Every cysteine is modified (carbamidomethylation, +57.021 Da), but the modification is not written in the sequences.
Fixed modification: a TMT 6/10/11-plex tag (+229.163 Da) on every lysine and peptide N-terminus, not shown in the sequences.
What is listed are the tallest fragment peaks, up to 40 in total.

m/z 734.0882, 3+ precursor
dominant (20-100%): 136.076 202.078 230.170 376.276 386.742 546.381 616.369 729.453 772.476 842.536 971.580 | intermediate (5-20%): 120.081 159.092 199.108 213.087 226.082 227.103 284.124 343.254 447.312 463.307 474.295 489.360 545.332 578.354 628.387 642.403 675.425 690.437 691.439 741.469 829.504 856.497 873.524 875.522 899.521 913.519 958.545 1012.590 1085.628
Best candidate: IMAALLENNQTPEGIK
Confidence: 0.99
Other contenders: -
PTMs: only the fixed ones; Mass error: +4.0 ppm; Intensity explained: 70%; Bond coverage: 14 of 15; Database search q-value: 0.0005; Protein match: Serine--tRNA ligase (EU348_13285, A0A411DP65); Location: 392-407; Measured neutral mass: 2199.243 Da; Order not shown by the fragments: N9-Q10
Ion assignments: 376.276 = y1; 489.360 = y2; 546.381 = y3; 675.425 = y4; 772.476 = y5; 386.742 = y5 2+; 873.524 = y6; 343.254 = b1; 474.295 = b2; 545.332 = b3; 616.369 = b4; 729.453 = b5; 842.536 = b6; 971.580 = b7; 1085.628 = b8; 856.497 = y6-NH3; 199.108 = internal-TP; 227.103 = internal-PE; 284.124 = internal-PEG; 230.170 = cleaved tag

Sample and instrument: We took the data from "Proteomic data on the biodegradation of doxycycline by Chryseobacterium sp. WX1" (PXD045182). Sample origin: Chryseobacterium sp. P567. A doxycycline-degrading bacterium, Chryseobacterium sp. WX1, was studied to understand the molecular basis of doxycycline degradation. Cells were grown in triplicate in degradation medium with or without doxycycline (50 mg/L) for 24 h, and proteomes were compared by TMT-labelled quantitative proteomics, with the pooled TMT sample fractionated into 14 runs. Sample details: strain: WX1; material: cells; time: 24 h; medium: doxycycline degradation medium. Protease: trypsin. The mass spectrometer used was Orbitrap Exploris 480, with HCD as the fragmentation method.